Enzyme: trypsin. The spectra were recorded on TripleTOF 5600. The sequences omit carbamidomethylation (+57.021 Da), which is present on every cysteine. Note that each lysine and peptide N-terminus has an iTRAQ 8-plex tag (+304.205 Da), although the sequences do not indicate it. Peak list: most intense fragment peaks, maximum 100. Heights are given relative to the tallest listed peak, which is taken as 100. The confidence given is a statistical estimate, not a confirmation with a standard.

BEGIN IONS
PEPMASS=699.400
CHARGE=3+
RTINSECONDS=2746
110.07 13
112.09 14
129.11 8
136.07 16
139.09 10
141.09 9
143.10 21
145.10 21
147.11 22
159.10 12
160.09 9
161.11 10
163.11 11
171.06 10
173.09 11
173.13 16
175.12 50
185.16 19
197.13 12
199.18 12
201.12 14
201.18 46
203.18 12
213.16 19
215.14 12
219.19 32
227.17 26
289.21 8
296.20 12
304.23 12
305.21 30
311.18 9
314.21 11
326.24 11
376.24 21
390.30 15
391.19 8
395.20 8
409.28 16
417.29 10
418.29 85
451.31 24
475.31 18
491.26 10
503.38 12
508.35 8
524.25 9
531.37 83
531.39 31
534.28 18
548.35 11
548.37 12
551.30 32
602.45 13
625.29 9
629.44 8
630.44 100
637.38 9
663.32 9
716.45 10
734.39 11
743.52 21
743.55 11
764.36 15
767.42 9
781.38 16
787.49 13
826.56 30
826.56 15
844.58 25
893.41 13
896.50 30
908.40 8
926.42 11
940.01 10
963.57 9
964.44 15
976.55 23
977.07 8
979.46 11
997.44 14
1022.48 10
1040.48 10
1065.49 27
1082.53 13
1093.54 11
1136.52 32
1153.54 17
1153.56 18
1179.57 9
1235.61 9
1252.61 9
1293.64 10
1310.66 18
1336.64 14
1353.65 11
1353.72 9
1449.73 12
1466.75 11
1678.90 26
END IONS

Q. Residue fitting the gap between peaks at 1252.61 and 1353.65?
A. That is a gap of 101.04, so it matches threonine (T) (residue mass 101.05).

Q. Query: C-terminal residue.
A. Residue: arginine (R).

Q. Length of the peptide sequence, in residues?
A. 16 amino acid residues.

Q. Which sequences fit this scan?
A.
1. LLVITVATAETEGYRR (very strong)

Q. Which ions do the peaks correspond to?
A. Imm-R-17 = 112.09, Imm-Y = 136.07, y1 = 175.12, tag ion = 305.21, int(VIT) = 314.21, int(LVI) = 326.24, a1 = 390.30, y6(2+) = 391.19, b1 = 418.29, a2 = 503.38, b2 = 531.39, y4-17 = 534.28, y4 = 551.30, a3 = 602.45, b3 = 630.44, y5-17 = 663.32, b4 = 743.52, y6-17 = 764.36, y6 = 781.38, b5-18 = 826.56, b5 = 844.58, y7-17 = 893.41, y8-17 = 964.44, y9-17 = 1065.49, y9 = 1082.53, y10-17 = 1136.52, y10 = 1153.56, y11-17 = 1235.61, y11 = 1252.61, y12-17 = 1336.64, y12 = 1353.65, y13-17 = 1449.73, y13 = 1466.75, y15 = 1678.90

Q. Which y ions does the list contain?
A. y1, y4, y6, y9, y10, y11, y12, y13 and y15.

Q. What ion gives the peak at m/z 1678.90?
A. The peak at m/z 1678.90 belongs to y15, i.e. the last 15 residues (LVITVATAETEGYRR), charge 1+.

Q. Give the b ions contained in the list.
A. b1, b2, b3, b4 and b5.

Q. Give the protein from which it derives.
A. Multifunctional procollagen lysine hydroxylase and glycosyltransferase LH3 (Plod3, Q9R0E1), residues 42 to 57.